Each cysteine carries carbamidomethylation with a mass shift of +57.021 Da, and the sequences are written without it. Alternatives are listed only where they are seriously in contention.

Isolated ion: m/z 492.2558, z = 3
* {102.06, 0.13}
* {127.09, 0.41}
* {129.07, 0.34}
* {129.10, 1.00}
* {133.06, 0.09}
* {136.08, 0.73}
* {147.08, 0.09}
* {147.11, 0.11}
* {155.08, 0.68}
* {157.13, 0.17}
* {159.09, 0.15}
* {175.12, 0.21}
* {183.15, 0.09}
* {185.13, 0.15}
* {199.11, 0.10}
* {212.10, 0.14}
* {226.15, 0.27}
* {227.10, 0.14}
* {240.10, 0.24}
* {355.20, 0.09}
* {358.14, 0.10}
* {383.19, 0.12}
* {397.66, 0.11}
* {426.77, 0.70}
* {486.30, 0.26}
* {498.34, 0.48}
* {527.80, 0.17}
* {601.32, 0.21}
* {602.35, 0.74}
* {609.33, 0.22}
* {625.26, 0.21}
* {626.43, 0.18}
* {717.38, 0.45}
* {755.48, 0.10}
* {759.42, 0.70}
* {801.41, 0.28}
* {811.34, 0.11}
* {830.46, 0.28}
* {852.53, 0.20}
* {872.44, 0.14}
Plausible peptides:
* EQYSDPEKPILR (confidence 99%)
Theoretical neutral mass: 1473.7464 Da | Precursor mass error: -0.5 ppm | Intensity explained: 31% | Bond coverage: 7 of 11 | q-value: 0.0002 | Protein: ESX-3 secretion system protein EccC3 (eccC3, P9WNA9) | Location: 350-361 | Neutral mass: 1473.746 Da | Residues the ladder does not order: E1-Q2, S4-D5, P9-L11
Marked peaks: 102.06 = a1+, 136.08 = Imm-Y, 175.12 = y1+, 240.10 = b2-H2O+, 355.20 = int(PEK), 426.77 = y7++, 498.34 = y4+, 527.80 = y9++, 609.33 = y10++, 626.43 = y5+, 755.48 = y6+, 852.53 = y7+

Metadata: The study's record names Homo sapiens and Mycobacterium tuberculosis H37Rv. Sample conditions: material: exhaled breath condensate; extract: total protein, trypsin digest. Cleaved with trypsin. The mass spectrometer used for acquisition was Q Exactive HF-X.